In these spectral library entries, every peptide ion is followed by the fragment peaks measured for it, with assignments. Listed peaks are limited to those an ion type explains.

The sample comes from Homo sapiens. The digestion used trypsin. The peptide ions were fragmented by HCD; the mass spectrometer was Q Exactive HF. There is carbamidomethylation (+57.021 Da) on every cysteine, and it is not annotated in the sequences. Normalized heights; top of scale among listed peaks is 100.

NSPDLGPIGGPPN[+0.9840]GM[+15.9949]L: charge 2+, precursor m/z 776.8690
[174.09, 11] "a2"
[202.08, 22] "b2"
[215.14, 9] "y2-CH4SO"
[279.14, 13] "y2"
[300.12, 7] "int. SPD"
[310.14, 6] "int. PPN[+0.9840]"
[326.17, 17] "int. PDL"
[367.16, 6] "int. GPPN[+0.9840]"
[383.19, 9] "int. PDLG"
[397.14, 8] "b4-NH3"
[414.16, 9] "b4"
[484.24, 10] "y5-CH4SO"
[509.24, 7] "b5-H2O"
[510.23, 9] "b5-NH3"
[527.24, 9] "b5"
[548.24, 35] "y5"
[566.26, 7] "b6-H2O"
[567.24, 10] "b6-NH3"
[581.29, 32] "y6-CH4SO"
[584.27, 7] "b6"
[593.33, 10] "int. PDLGPI"
[645.29, 100] "y6"
[702.31, 17] "y7"
[759.34, 24] "y8"
[794.41, 6] "b8"
[969.48, 6] "y10"
[1026.50, 10] "y11"
Confidence in the match: 95%